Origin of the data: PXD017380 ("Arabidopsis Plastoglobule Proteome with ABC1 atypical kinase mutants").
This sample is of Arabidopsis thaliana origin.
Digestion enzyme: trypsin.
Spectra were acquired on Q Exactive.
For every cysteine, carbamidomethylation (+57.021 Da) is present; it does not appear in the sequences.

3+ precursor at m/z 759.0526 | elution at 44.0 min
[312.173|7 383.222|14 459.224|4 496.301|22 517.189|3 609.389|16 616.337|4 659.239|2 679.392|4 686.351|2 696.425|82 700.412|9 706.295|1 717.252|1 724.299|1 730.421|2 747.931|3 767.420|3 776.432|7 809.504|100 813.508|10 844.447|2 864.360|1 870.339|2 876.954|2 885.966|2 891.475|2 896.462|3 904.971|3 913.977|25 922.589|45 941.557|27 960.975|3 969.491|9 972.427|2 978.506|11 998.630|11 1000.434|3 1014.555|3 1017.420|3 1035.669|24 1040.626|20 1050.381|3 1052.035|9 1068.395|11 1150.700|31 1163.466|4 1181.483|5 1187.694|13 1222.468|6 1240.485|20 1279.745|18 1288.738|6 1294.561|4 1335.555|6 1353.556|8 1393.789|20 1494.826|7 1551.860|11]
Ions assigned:
y3	383.222
y4	496.301
y5	609.389
y6-NH3	679.392
y6	696.425
b6-H2O	706.295
b6	724.299
y13++	747.931
y14-H2O++	767.420
y14++	776.432
y7	809.504
b8-H2O	864.360
y15-NH3++	876.954
y16-H2O++	904.971
y16++	913.977
y8	922.589
y17-H2O++	969.491
y17++	978.506
y9	1035.669
y18++	1052.035
y10	1150.700
b11-H2O	1222.468
b11	1240.485
y11	1279.745
b12-H2O	1335.555
b12	1353.556
y12	1393.789
y13	1494.826
y14	1551.860
Shortlist:
1) TAFEGW[+31.9898]GTNEDLIISILAHR: high
Mods: dioxidation on W6
Molecular formula: C101H155N27O33
Theoretical neutral mass: 2274.1281 Da
Precursor error: +3.5 ppm
From protein: Annexin D1 (ANN1, Q9SYT0)
Species: Arabidopsis thaliana
Observed mass: 2274.136 Da
Order taken from the database: T1-A2, G5-W6, A18-R20